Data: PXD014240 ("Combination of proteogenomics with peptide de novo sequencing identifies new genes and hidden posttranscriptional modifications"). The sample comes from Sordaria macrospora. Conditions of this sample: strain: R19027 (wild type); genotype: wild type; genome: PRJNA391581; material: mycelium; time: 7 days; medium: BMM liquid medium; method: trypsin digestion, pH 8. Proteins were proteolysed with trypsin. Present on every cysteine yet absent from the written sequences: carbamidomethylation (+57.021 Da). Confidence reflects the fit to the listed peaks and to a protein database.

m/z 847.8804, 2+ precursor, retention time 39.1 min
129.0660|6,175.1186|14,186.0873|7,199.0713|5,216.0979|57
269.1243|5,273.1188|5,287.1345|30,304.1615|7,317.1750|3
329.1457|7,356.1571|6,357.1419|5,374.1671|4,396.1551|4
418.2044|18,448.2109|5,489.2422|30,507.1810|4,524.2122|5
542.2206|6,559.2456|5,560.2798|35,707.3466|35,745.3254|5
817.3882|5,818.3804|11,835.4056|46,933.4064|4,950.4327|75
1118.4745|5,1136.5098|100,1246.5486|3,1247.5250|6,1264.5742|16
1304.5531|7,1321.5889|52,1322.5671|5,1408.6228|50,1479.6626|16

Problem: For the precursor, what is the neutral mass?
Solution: First m/z − 1.00728, then × 2: 1693.746 Da.

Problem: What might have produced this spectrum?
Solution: TNASGQWDQFAANER
How sure: almost certain

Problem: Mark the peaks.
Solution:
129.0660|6 [?],175.1186|14 [y1],186.0873|7 [int NA],199.0713|5 [b2-17],216.0979|57 [b2]
269.1243|5 [b3-18],273.1188|5 [int NAS],287.1345|30 [b3],304.1615|7 [y2],317.1750|3 [?]
329.1457|7 [?],356.1571|6 [b4-18],357.1419|5 [b4-17],374.1671|4 [b4],396.1551|4 [?]
418.2044|18 [y3],448.2109|5 [?],489.2422|30 [y4],507.1810|4 [?],524.2122|5 [?]
542.2206|6 [b6-17],559.2456|5 [b6],560.2798|35 [y5],707.3466|35 [y6],745.3254|5 [b7]
817.3882|5 [y7-18],818.3804|11 [y7-17],835.4056|46 [y7],933.4064|4 [y8-17],950.4327|75 [y8]
1118.4745|5 [?],1136.5098|100 [y9],1246.5486|3 [y10-18],1247.5250|6 [?],1264.5742|16 [y10]
1304.5531|7 [?],1321.5889|52 [y11],1322.5671|5 [?],1408.6228|50 [y12],1479.6626|16 [y13]

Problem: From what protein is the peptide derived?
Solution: LsmAD domain-containing protein (SMACR_04147, A0A8S8ZR90), residues 79 to 93.

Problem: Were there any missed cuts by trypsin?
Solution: None present.

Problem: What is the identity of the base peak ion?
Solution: m/z 1136.5098 is assigned as y9, that is, the last 9 residues (WDQFAANER), charge 1+.